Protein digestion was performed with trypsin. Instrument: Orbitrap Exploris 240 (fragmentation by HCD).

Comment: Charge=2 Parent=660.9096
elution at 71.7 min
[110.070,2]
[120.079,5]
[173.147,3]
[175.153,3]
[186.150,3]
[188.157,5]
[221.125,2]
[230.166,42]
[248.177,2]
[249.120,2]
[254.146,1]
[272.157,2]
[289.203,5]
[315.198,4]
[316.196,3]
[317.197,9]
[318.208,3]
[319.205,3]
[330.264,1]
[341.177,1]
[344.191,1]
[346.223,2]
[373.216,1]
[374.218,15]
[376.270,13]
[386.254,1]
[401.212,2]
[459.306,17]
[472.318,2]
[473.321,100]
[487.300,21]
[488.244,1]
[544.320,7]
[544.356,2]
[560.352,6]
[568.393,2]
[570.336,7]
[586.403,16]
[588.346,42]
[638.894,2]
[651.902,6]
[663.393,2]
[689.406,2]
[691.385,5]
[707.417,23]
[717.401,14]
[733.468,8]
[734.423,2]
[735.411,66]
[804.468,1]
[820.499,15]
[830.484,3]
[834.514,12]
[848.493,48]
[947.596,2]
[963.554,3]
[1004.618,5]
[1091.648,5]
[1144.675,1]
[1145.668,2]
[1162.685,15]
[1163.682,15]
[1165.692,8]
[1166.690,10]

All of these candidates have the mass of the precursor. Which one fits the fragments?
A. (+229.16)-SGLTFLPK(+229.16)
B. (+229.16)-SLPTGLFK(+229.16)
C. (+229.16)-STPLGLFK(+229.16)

Option: A; peptide: (+229.16)-SGLTFLPK(+229.16). Count of matched b and y ions: 13 for A, 3 for B and 3 for C.

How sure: 0.99
Labelled peaks:
376.270,y(1)
473.321,y(2)
586.403,y(3)
733.468,y(4)
834.514,y(5)
947.596,y(6)
1004.618,y(7)
317.197,b(1)
374.218,b(2)
487.300,b(3)
588.346,b(4)
735.411,b(5)
848.493,b(6)
568.393,y(3)-18
570.336,b(4)-18
717.401,b(5)-18
830.484,b(6)-18
289.203,a(1)
346.223,a(2)
459.306,a(3)
560.352,a(4)
707.417,a(5)
820.499,a(6)
651.902,precursor-18^2
221.125,internal-TF-28
249.120,internal-TF
254.146,internal-GLT-18
272.157,internal-GLT
120.079,imm(F)
230.166,intact tag